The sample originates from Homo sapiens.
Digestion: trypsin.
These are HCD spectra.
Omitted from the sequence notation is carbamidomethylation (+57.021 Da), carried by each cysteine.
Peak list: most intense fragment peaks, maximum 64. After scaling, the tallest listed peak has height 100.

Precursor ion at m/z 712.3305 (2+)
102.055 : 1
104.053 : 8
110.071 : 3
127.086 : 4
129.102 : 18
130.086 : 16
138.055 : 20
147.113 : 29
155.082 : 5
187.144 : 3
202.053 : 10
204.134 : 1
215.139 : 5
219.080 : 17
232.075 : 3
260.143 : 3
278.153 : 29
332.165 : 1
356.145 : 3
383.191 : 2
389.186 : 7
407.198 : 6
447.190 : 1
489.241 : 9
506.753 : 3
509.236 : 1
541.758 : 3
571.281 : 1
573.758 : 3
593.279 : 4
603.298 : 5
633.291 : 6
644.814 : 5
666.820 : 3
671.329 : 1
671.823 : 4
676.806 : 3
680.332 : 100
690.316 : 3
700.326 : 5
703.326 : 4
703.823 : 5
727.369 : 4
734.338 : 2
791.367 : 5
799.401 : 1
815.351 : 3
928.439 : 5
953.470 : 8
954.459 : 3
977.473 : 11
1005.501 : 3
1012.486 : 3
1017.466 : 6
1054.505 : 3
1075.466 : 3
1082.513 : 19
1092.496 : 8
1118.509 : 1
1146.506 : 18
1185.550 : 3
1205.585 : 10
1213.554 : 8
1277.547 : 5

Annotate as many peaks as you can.
m/z 147.113: y1 +K
m/z 278.153: y2 +M
m/z 407.198: y3 +E
m/z 633.291: y5 +PE
m/z 734.338: y6 +T
m/z 977.473: y8 +SR
m/z 489.241: y8++
m/z 1092.496: y9 +D
m/z 1205.585: y10 +I
m/z 603.298: y10++
m/z 676.806: y11++ +M[+15.9949]
m/z 219.080: b2 +AM[+15.9949]
m/z 332.165: b3 +I
m/z 447.190: b4 +D
m/z 690.316: b6 +SR
m/z 791.367: b7 +T
m/z 1017.466: b9 +PE
m/z 509.236: b9++
m/z 1146.506: b10 +E
m/z 573.758: b10++
m/z 1277.547: b11 +M
m/z 129.102: y1-H2O
m/z 130.086: y1-NH3
m/z 260.143: y2-H2O
m/z 389.186: y3-H2O
m/z 1075.466: y9-NH3
m/z 644.814: y11-CH4SO++
m/z 155.082: b2-CH4SO
m/z 383.191: b4-CH4SO
m/z 727.369: b7-CH4SO
m/z 953.470: b9-CH4SO
m/z 1082.513: b10-CH4SO
m/z 1213.554: b11-CH4SO
m/z 1118.509: a10
m/z 680.332: parent-CH4SO++
m/z 703.326: parent-H2O++
m/z 703.823: parent-NH3++
m/z 356.145: internal PEE
m/z 102.055: imm. E
m/z 104.053: imm. M

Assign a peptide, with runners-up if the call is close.
AM[+15.9949]IDSRTPEEMK - very strong, 99%

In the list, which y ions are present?
y1, y2, y3, y5, y6, y8, y9, y10 and y11.

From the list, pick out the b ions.
b2, b3, b4, b6, b7, b9, b10 and b11.

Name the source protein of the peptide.
Ras GTPase-activating-like protein IQGAP2 (IQGAP2, Q13576), residues 1343 to 1354.